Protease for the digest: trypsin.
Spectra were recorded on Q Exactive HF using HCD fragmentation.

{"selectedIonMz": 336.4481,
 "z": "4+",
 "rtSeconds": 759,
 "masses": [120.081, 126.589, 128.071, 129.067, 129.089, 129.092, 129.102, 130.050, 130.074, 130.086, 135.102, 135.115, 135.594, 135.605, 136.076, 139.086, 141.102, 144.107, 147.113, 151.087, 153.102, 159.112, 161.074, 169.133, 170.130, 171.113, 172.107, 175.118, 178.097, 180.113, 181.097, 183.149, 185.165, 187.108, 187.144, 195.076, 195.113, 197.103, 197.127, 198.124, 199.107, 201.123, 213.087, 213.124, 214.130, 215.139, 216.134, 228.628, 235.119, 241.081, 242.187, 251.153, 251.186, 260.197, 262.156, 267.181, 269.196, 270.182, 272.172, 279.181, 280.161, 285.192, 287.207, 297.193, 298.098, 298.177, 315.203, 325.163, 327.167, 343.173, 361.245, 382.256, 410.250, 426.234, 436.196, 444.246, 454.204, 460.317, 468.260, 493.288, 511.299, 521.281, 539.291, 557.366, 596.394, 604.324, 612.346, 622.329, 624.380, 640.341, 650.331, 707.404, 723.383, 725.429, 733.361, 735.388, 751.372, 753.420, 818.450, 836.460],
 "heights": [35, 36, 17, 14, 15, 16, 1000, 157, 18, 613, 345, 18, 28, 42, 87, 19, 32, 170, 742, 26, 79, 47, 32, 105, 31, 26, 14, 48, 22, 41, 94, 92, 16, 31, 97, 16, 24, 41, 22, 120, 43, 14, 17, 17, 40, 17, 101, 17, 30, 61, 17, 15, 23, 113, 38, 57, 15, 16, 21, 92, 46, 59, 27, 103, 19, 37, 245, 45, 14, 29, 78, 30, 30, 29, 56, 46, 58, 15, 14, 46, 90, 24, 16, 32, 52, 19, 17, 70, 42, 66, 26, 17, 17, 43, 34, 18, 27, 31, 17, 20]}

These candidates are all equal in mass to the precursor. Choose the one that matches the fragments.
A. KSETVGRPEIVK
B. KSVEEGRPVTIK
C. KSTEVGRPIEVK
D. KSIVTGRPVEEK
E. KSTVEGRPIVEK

Answer: B
b and y ions with a match: 2 for A, 8 for B, 2 for C, 2 for D and 2 for E.

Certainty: secure, 99%
Ion assignments:
129.102  y1-H2O
147.113  y1
130.086  y1-NH3
315.203  b3
198.124  b2-H2O
260.197  y2
297.193  b3-H2O
216.134  b2
361.245  y3
444.246  b4
325.163  int EGR-H2O
199.107  b2-NH3
298.177  b3-NH3
557.366  y5
410.250  int GRPV
343.173  int EGR
426.234  b4-H2O
287.207  a3
242.187  y2-H2O
270.182  y5-H2O++
460.317  y4